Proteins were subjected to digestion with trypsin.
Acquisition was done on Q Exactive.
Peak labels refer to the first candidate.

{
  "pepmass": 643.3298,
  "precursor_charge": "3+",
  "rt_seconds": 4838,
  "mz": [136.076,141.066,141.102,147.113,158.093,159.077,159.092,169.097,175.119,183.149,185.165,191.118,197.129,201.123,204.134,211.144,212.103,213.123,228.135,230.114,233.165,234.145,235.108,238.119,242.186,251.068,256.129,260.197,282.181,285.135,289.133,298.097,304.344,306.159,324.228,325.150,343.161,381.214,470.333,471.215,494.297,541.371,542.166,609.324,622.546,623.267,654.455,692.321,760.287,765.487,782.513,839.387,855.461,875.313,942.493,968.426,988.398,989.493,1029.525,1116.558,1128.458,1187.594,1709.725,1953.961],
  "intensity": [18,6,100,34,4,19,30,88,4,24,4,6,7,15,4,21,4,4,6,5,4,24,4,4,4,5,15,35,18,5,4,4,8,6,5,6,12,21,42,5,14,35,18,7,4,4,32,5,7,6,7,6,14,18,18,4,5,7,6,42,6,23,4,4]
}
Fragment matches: {"147.11": "y1 +K", "260.20": "y2 +I", "470.33": "y4 +PI", "541.37": "y5 +A", "654.46": "y6 +L", "782.51": "y7 +Q", "471.22": "b3 +WFH", "760.29": "b5 +C[Carbamidomethyl]E", "875.31": "b6 +D", "988.40": "b7 +L", "242.19": "y2-H2O", "765.49": "y7-NH3", "1128.46": "b9-H2O", "306.16": "a2", "282.18": "int. LAP", "324.23": "int. PII", "542.17": "int. HC[Carbamidomethyl]ED", "159.09": "imm(W)"}
Putative peptide: WFHC[Carbamidomethyl]EDLGTQLAPIIK
Reliability: 99%
Precursor mass error: +0.7 ppm
Intensity explained: 34%
Cleavages seen: 10 of 15
Neutral mass: 1926.968 Da
Order not shown by the fragments: W1-H3, C4-E5, G8-T9, P13-I14